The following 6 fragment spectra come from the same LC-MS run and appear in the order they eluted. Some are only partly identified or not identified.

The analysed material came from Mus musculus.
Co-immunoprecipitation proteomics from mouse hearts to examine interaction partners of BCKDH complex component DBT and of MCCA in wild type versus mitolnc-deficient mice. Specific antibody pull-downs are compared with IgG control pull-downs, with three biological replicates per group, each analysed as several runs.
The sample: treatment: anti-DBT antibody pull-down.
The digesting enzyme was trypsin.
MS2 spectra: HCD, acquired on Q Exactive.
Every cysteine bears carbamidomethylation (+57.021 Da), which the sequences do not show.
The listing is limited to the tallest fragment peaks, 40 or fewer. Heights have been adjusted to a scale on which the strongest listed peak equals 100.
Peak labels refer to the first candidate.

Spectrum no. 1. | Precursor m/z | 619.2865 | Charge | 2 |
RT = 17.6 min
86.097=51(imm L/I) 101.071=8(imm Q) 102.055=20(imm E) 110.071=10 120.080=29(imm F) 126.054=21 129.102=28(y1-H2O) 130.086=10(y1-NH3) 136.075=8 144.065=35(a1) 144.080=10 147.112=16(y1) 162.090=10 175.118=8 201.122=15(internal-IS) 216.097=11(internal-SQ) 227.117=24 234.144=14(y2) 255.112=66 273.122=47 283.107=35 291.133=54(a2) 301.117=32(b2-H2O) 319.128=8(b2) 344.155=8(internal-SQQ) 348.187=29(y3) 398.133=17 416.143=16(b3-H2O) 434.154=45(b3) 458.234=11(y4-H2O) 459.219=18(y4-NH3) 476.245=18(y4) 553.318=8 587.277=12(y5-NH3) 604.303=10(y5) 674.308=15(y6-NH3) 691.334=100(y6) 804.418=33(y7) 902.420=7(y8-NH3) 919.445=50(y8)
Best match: (+42.01)-EFDISQQNSK
Assignment confidence: fair

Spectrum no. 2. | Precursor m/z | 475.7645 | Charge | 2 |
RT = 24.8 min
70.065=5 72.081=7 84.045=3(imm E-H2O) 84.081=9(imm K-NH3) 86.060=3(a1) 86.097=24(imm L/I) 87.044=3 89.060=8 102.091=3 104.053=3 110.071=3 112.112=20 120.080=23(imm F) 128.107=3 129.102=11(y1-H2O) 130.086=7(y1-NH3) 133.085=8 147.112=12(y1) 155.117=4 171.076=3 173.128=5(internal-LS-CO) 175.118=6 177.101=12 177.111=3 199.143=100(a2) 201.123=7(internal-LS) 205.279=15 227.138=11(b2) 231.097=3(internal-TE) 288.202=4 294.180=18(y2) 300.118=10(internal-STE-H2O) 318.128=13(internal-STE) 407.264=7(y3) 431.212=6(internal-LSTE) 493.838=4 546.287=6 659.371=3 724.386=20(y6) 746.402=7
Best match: (+26.02)-SLSTELFK
Assignment confidence: tentative
Also possible: (+26.02)-SLSTEIFK [tentative]
The sequence fits with Ile and with Leu.

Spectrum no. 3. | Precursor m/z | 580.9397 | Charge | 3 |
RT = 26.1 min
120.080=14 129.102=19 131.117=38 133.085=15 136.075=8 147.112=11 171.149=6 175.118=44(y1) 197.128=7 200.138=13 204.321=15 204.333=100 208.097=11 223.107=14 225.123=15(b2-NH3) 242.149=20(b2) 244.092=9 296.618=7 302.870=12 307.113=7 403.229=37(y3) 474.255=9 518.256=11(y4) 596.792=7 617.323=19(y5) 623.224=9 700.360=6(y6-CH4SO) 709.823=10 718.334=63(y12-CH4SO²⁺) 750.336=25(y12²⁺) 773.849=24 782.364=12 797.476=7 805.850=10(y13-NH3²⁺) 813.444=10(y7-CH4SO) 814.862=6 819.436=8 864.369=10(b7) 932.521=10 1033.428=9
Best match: LQNEIEDLM(+15.99)VDVER plus a sodium ion in place of a proton (+21.982 Da), site not determined
Assignment confidence: tentative

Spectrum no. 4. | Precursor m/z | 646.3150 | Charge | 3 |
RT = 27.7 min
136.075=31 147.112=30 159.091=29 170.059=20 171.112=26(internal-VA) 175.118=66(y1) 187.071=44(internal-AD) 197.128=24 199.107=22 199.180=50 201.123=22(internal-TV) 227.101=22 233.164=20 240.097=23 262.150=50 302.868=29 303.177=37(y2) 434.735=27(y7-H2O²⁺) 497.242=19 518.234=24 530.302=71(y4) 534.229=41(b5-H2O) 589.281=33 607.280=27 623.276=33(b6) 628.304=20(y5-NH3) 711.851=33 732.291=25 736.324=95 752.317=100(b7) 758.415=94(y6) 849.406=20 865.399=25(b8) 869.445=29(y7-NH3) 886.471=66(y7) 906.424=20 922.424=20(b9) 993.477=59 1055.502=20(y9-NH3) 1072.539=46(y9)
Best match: (+27.99)-HADTVAELGEQIDNLQR
Assignment confidence: tentative
Also possible: HADT(+27.99)VAELGEQIDNLQR [speculative]
Positional isomers that this scan does not fully resolve.

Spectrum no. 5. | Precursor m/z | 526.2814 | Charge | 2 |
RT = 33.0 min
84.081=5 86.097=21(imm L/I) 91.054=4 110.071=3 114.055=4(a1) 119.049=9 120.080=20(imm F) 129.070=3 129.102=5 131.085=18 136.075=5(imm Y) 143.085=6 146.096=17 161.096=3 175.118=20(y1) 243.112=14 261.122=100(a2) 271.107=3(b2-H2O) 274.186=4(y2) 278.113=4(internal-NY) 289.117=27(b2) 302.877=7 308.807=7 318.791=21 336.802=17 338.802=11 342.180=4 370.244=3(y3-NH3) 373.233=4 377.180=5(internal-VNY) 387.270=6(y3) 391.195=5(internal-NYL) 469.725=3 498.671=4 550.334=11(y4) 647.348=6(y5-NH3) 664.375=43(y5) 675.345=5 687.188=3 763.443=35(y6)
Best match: (+26.02)-DFVNYLVR
Assignment confidence: good
Precursor mass error: -1.5 ppm
Protein match: ATP-dependent RNA helicase A (Dhx9, O70133)
Species: Mus musculus

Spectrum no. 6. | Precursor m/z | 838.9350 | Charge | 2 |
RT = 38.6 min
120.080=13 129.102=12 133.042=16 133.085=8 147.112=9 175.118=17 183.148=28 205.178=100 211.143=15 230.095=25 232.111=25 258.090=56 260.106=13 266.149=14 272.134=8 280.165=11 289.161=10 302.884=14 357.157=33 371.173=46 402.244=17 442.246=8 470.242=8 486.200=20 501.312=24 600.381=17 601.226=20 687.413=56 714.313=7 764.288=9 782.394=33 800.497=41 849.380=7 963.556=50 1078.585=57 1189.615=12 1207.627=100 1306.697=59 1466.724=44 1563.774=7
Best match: no peptide assigned